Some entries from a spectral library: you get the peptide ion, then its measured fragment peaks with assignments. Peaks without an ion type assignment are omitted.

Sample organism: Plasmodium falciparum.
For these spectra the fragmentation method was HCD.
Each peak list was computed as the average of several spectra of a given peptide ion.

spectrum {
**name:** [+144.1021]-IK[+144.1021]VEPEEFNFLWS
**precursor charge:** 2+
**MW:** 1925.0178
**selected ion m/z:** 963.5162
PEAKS
(145.108 | 11.3) [whole tag]
(159.091 | 36.4) [W immonium]
(227.102 | 7.6) [int EP]
(234.123 | 7.0) [int FN-CO]
(262.118 | 15.8) [int FN]
(292.128 | 7.6) [y2]
(356.144 | 14.1) [int EPE]
(492.801 | 31.0) [b6++]
(503.213 | 6.9) [int PEEF]
(530.389 | 29.6) [b2]
(548.318 | 6.4) [b7-H2O++]
(557.322 | 100.0) [b7++]
(601.463 | 6.0) [a3]
(617.256 | 8.5) [int PEEFN]
(629.458 | 22.6) [b3]
(630.856 | 45.8) [b8++]
(678.871 | 6.6) [b9-H2O++]
(687.878 | 48.9) [b9++]
(730.504 | 6.1) [a4]
(758.500 | 75.2) [b4]
(761.413 | 8.3) [b10++]
(984.594 | 12.3) [b6]
(1113.636 | 23.8) [b7]
(1374.746 | 10.4) [b9]
}
P(correct): 0.99

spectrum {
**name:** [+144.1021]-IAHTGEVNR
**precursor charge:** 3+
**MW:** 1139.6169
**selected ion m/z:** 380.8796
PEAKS
(102.055 | 8.6) [E immonium]
(110.072 | 100.0) [H immonium]
(145.109 | 22.1) [whole tag]
(158.093 | 12.9) [y1-NH3]
(175.120 | 49.7) [y1]
(230.198 | 8.3) [a1]
(233.650 | 21.5) [b3++]
(258.194 | 15.6) [b1]
(272.137 | 18.9) [y2-NH3]
(289.164 | 14.2) [y2]
(329.233 | 14.0) [b2]
(388.232 | 26.0) [y3]
(517.276 | 12.3) [y4]
(574.297 | 36.8) [y5]
(675.344 | 10.6) [y6]
}
P(correct): 0.99

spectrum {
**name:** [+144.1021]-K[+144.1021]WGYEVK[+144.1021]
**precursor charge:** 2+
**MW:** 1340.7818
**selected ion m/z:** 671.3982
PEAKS
(136.076 | 8.2) [Y immonium]
(145.109 | 33.3) [whole tag]
(291.215 | 100.0) [y1]
(390.284 | 65.8) [y2]
(417.307 | 18.3) [b1]
(476.762 | 12.3) [b5++]
(501.316 | 7.3) [y3-H2O]
(519.327 | 15.7) [y3]
(575.391 | 6.9) [a2]
(603.387 | 9.1) [b2]
(660.409 | 7.4) [b3]
(662.395 | 13.1) [parent-H2O++]
(682.391 | 14.3) [y4]
(739.413 | 46.4) [y5]
(795.478 | 11.7) [a4]
(823.473 | 17.5) [b4]
(907.483 | 13.7) [y6-H2O]
(924.522 | 10.0) [a5]
(925.494 | 69.5) [y6]
(952.516 | 50.7) [b5]
(1023.593 | 4.5) [a6]
(1051.585 | 20.3) [b6]
}
P(correct): 0.99

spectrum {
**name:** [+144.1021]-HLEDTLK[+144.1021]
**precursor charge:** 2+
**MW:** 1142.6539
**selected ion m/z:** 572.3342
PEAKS
(102.055 | 11.2) [E immonium]
(110.072 | 40.7) [H immonium]
(145.109 | 53.8) [whole tag]
(215.140 | 13.5) [int TL]
(254.174 | 8.0) [a1]
(282.169 | 37.7) [b1]
(291.216 | 100.0) [y1]
(395.254 | 12.7) [b2]
(404.301 | 28.6) [y2]
(487.339 | 6.3) [y3-H2O]
(505.349 | 68.2) [y3]
(524.297 | 8.0) [b3]
(620.377 | 28.6) [y4]
(639.325 | 22.9) [b4]
(722.362 | 7.5) [b5-H2O]
(731.410 | 13.3) [y5-H2O]
(749.420 | 52.4) [y5]
(862.504 | 56.9) [y6]
}
P(correct): 0.99

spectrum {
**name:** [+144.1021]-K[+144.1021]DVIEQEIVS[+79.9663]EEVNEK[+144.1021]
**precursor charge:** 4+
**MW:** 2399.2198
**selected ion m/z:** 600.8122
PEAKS
(102.055 | 13.3) [E immonium]
(145.109 | 7.2) [whole tag]
(266.671 | 19.2) [b2++]
(291.216 | 46.6) [y1]
(316.205 | 12.3) [b3++]
(372.748 | 7.9) [b4++]
(402.249 | 14.9) [y2-H2O]
(420.259 | 22.9) [y2]
(437.269 | 14.3) [b5++]
(501.300 | 30.1) [b6++]
(517.276 | 15.8) [y3-NH3]
(534.303 | 62.5) [y3]
(557.307 | 8.2) [b7-NH3++]
(565.821 | 100.0) [b7++]
(622.363 | 25.3) [b8++]
(631.406 | 7.5) [b3]
(633.372 | 18.8) [y4]
(706.412 | 6.9) [b10-H3PO4++]
(744.490 | 8.5) [b4]
(770.931 | 7.5) [b11-H3PO4++]
(835.453 | 12.5) [b12-H3PO4++]
(873.532 | 10.3) [b5]
(1130.636 | 14.6) [b7]
}
P(correct): 0.99